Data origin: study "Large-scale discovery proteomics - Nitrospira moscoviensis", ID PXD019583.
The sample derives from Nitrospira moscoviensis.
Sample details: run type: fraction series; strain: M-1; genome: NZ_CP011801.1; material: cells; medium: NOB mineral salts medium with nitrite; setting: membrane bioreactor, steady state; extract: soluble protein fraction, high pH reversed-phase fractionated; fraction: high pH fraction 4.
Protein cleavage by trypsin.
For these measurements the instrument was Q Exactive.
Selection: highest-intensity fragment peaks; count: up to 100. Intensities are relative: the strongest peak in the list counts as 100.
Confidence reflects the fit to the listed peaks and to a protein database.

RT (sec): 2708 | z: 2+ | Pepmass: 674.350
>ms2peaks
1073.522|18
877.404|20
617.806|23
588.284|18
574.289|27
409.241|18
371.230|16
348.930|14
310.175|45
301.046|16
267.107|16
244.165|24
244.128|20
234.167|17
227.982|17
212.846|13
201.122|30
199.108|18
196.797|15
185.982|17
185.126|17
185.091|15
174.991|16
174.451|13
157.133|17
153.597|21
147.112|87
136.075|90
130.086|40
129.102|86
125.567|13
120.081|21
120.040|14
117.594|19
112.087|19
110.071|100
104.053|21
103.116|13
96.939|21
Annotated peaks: 110.071 is imm. H | 136.075 is imm. Y | 147.112 is y1 | 129.102 is y1-H2O | 310.175 is y2 | 130.086 is y1-NH3 | 201.122 is b2 | 574.289 is y9²⁺ | 617.806 is y10²⁺ | 104.053 is imm. M | 409.241 is y3 | 267.107 is HE internal
Candidate: LSHEMVLEVYK (confidence 99%)
PTMs: none | Calculated mass: 1346.6904 Da | Intensity explained: 56% | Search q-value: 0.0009 | Source protein: Ribosomal protein S23 (NITMOv2_3481, A0A0K2GFZ1) | Residues: 11-21 | Taxon: Nitrospira moscoviensis | Residues the ladder does not order: H3-E8